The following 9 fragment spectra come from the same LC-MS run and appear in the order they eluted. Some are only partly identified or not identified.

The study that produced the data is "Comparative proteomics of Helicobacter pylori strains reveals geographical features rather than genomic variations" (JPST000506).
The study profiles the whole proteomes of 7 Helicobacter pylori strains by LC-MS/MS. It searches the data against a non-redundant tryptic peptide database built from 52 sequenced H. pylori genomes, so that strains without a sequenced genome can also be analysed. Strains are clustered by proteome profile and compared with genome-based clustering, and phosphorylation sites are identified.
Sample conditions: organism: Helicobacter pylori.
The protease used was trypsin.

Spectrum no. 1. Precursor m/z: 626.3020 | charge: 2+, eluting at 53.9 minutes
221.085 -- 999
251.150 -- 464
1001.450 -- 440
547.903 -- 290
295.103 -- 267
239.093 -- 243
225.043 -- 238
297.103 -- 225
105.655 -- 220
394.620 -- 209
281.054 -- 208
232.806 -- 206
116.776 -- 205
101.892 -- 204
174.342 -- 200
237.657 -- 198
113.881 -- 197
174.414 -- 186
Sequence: LHESDHAESVK (prob. 60%)
Fragment annotation: y9 at 1001.45 | b2 at 251.15

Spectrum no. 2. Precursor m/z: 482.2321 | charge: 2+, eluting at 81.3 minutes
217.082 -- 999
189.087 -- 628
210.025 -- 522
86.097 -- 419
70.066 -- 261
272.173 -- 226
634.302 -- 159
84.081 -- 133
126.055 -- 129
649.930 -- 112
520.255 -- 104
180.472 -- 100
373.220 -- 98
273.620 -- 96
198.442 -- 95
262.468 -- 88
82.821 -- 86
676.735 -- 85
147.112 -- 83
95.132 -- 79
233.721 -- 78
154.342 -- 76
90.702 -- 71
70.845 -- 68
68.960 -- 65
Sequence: SELNM(+15.99)TPR (prob. 99%)
Fragment annotation: y2 at 272.17 | y3 at 373.22 | y4 at 520.26 | y5 at 634.30 | b2 at 217.08 | a2 at 189.09 | immonium P at 70.07 | immonium L/I at 86.10

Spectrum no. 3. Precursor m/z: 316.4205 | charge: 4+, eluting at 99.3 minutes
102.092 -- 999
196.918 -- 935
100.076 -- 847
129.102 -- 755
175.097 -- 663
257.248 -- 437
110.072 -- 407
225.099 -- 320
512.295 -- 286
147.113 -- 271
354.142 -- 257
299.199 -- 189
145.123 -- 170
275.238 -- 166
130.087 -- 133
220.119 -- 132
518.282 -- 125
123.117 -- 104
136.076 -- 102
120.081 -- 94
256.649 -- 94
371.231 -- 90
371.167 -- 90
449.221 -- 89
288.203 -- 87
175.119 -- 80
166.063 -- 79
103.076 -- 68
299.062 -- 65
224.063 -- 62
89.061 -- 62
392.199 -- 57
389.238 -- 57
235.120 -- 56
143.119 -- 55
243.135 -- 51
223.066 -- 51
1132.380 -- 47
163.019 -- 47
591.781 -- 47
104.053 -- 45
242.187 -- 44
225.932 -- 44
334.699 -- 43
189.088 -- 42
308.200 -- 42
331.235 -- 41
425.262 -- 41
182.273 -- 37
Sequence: SHEIQGVSHIR (prob. 50%); SHELQGVSHIR (prob. 50%)
Leucine and isoleucine cannot be told apart here.
Fragment annotation (top candidate): y1 at 175.12 | y2 at 288.20 | y3 at 425.26 | y4 at 512.30 | y4^2+ at 256.65 | y6^2+ at 334.70 | b2 at 225.10 | b3 at 354.14 | immonium H at 110.07

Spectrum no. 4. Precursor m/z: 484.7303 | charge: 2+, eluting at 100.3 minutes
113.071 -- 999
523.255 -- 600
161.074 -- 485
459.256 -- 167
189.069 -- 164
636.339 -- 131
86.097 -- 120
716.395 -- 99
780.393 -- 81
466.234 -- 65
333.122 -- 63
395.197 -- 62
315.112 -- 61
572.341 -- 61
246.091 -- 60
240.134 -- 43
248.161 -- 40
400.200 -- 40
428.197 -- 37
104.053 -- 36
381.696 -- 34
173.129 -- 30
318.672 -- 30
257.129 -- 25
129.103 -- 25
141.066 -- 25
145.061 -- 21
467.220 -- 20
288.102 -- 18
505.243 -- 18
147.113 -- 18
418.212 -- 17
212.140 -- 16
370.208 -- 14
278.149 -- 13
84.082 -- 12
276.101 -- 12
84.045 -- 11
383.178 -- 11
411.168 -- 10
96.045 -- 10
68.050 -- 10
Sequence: GMGSIGAM(+15.99)TK (prob. 99%)
Fragment annotation: y1 at 147.11 | y2 at 248.16 | y3 at 395.20 | y4 at 466.23 | y5 at 523.26 | y6 at 636.34 | y6^2+ at 318.67 | y8 at 780.39 | b2 at 189.07 | b3 at 246.09 | b4 at 333.12 | y1-H2O at 129.10 | y5-CH4SO at 459.26 | y5-H2O at 505.24 | y6-CH4SO at 572.34 | y8-CH4SO at 716.40 | y8-H2O^2+ at 381.70 | b4-H2O at 315.11 | b5-H2O at 428.20 | a2 at 161.07 | int GS at 145.06 | int MGS at 276.10 | immonium K-NH3 at 84.08 | immonium L/I at 86.10 | immonium M at 104.05

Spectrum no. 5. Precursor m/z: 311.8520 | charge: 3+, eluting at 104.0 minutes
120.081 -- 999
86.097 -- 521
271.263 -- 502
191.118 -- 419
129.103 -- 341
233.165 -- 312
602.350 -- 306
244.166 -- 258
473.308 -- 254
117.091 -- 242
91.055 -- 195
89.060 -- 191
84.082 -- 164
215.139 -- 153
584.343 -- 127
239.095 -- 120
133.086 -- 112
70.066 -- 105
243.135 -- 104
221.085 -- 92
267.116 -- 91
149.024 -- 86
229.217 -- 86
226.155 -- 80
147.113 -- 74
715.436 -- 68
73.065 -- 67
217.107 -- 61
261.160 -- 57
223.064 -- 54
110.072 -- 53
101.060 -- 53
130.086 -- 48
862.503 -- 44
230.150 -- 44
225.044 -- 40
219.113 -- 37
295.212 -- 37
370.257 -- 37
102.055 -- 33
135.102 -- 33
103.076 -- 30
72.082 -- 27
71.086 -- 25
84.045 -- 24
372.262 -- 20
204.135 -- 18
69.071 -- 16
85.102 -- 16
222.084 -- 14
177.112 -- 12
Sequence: AFLETKPK (prob. 99%)
Fragment annotation: y1 at 147.11 | y2 at 244.17 | y3 at 372.26 | y4 at 473.31 | y5 at 602.35 | y6 at 715.44 | y7 at 862.50 | b2 at 219.11 | y1-H2O at 129.10 | y1-NH3 at 130.09 | y2-H2O at 226.16 | y5-H2O at 584.34 | a2 at 191.12 | int LE-CO at 215.14 | int TK at 230.15 | int FL-CO at 233.17 | int LE at 243.14 | int FL at 261.16 | immonium P at 70.07 | immonium E-H2O at 84.05 | immonium K-NH3 at 84.08 | immonium L/I at 86.10 | immonium E at 102.06 | immonium F at 120.08

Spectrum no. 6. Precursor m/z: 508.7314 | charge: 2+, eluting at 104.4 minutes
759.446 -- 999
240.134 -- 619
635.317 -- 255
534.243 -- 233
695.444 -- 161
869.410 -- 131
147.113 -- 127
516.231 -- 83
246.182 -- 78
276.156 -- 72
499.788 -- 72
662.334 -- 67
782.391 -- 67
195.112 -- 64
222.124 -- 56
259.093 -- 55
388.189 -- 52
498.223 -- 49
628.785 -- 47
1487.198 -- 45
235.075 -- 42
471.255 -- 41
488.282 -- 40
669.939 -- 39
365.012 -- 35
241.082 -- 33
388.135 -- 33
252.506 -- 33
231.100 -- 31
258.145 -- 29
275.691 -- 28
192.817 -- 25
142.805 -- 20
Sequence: M(+15.99)SFM(+15.99)QNVK (prob. 99%)
Fragment annotation: y1 at 147.11 | y2 at 246.18 | y4 at 488.28 | y5 at 635.32 | y6 at 782.39 | y7 at 869.41 | b2 at 235.08 | y4-NH3 at 471.26

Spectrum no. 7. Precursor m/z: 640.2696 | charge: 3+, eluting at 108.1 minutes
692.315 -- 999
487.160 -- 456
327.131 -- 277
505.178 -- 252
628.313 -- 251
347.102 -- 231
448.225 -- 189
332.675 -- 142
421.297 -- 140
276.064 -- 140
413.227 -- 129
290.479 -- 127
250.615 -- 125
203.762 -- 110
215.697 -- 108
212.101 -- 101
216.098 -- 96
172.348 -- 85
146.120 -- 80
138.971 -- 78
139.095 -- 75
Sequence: C(+57.02)DASAISSTNM(+15.99)TM(+15.99)QNQK (prob. 60%)
Fragment annotation: b2 at 276.06 | b3 at 347.10 | b5 at 505.18 | b5-H2O at 487.16

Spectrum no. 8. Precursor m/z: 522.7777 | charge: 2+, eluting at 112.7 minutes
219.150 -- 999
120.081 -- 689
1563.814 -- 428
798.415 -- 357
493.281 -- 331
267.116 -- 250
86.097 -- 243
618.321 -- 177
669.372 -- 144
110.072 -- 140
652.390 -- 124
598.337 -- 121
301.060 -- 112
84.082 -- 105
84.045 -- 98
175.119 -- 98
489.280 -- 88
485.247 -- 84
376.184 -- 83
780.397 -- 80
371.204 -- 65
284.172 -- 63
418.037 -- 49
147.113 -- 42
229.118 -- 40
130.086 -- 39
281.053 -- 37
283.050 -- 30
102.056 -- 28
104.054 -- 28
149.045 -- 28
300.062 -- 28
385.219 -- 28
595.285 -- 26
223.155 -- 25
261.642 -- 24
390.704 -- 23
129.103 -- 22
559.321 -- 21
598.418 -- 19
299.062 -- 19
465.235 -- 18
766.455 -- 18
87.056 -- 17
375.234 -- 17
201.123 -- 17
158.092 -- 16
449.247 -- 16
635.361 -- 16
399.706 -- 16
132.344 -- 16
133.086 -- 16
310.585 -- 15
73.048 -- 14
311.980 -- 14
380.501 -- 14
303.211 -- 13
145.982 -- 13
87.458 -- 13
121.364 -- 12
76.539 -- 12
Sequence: FVEALNSHK (prob. 99%)
Fragment annotation: y1 at 147.11 | y2 at 284.17 | y3 at 371.20 | y4 at 485.25 | y5 at 598.34 | y6 at 669.37 | y7 at 798.42 | y7^2+ at 399.71 | y8^2+ at 449.25 | b3 at 376.18 | y1-H2O at 129.10 | y1-NH3 at 130.09 | y7-H2O at 780.40 | y7-H2O^2+ at 390.70 | a2 at 219.15 | int VE-CO at 201.12 | int VE at 229.12 | immonium E-H2O at 84.05 | immonium K-NH3 at 84.08 | immonium L/I at 86.10 | immonium N at 87.06 | immonium E at 102.06 | immonium H at 110.07 | immonium F at 120.08

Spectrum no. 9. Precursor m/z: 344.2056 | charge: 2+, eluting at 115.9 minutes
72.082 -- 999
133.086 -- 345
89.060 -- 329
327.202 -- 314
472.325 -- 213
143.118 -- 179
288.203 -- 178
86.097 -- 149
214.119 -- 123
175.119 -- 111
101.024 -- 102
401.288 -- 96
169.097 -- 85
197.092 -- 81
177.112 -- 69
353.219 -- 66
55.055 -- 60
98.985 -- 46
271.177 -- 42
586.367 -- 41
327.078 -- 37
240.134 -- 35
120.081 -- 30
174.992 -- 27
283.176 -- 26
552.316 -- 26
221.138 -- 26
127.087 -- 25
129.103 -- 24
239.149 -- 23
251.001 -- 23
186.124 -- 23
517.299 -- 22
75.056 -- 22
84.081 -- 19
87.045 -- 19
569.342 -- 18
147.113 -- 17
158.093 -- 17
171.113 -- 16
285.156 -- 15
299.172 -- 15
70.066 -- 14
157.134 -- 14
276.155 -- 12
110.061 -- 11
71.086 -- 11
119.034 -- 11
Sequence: GIAGLEK (prob. 90%)
Fragment annotation: y1 at 147.11 | y2 at 276.16 | y5 at 517.30 | b2 at 171.11 | b4 at 299.17 | y1-H2O at 129.10 | a2 at 143.12 | a4 at 271.18 | immonium K-NH3 at 84.08 | immonium L/I at 86.10